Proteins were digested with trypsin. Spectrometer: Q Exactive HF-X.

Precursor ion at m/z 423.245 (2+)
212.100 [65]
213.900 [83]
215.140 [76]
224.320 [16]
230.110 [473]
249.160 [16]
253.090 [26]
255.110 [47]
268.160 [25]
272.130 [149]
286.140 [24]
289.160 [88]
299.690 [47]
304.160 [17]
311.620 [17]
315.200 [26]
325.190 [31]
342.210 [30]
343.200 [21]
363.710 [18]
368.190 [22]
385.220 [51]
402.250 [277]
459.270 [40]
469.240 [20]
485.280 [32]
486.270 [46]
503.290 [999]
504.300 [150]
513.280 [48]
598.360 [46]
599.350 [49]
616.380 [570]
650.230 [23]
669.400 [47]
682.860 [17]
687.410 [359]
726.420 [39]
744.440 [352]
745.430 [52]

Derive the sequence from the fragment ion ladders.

The precursor, m/z 423.245 with charge state 2+, has neutral mass 844.475 Da.

y ions read from the C-terminal end; the starting point is water plus a proton (19.018):
y2 289.160: +270.142 = possibly N + R (order not shown)
y3 402.250: +113.090 = L/I
y4 503.290: +101.040 = T
y5 616.380: +113.090 = L/I
y6 687.410: +71.030 = A
y7 744.440: +57.030 = G
Spacing between the final y ion and MH+: 101.04 = T

The b-ion series, read from the N-terminus, with a start of 1.007 (one proton):
b? 230.110: +229.103 = possibly Q + T (order not shown)
b? 343.200: +113.090 = L/I

Together the steps give TGALTL[270.142], with each open stretch written as its mass. Read L as L or I.

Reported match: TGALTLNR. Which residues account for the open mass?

The gap of 270.142 is NR, calculated 270.144.
Total: 844.477 Da calculated, 844.475 Da from the precursor.

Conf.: very strong
Explained peaks: {"y2": 289.160, "y3": 402.250, "y4": 503.290, "y5": 616.380, "y6": 687.410, "y7": 744.440, "b3": 230.110, "b4": 343.200, "y2-NH3": 272.130, "y3-NH3": 385.220, "y4-H2O": 485.280, "y4-NH3": 486.270, "y5-H2O": 598.360, "y5-NH3": 599.350, "y5-H2O 2+": 299.690, "y6-H2O": 669.400, "y7-H2O": 726.420, "y7-H2O 2+": 363.710, "b3-H2O": 212.100, "b4-H2O": 325.190, "a4": 315.200, "internal LT": 215.140}